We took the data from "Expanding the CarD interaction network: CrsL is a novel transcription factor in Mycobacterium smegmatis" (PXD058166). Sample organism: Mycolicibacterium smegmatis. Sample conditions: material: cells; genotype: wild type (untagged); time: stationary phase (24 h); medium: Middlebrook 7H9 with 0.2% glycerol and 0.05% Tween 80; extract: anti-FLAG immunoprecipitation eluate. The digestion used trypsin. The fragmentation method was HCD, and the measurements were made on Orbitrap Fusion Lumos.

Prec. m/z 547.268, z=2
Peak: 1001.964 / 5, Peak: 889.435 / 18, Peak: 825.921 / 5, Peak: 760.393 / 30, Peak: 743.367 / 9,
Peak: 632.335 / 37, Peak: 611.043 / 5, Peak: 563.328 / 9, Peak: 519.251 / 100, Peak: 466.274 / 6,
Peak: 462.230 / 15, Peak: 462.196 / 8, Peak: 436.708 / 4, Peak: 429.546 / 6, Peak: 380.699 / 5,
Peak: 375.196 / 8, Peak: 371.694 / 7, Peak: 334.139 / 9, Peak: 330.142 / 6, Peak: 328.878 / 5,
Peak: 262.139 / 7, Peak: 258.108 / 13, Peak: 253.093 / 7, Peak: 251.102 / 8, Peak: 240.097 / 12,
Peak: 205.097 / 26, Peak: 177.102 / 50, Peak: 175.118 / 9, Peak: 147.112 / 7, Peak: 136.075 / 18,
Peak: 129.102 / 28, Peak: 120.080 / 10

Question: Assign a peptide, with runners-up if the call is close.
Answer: GFEQIGSAER, confident, 99%

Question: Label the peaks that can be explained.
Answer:
* 120.080 = imm(F)
* 175.118 = y1
* 177.102 = a2
* 205.097 = b2
* 240.097 = internal-EQ-18
* 258.108 = internal-EQ
* 334.139 = b3
* 371.694 = y7-18^2
* 375.196 = y3
* 380.699 = y7^2
* 436.708 = y8-17^2
* 462.196 = b4
* 462.230 = y4
* 519.251 = y5
* 632.335 = y6
* 743.367 = y7-17
* 760.393 = y7
* 889.435 = y8

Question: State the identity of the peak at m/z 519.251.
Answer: The ion at m/z 519.251 is y5, corresponding to the last 5 residues (GSAER), charge 1+.

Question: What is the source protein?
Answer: Xaa-Pro dipeptidyl-peptidase C-terminal domain-containing protein (MSMEI_5144, I7FRY2), residues 293 to 302; it is shared, with other genes numbering 1.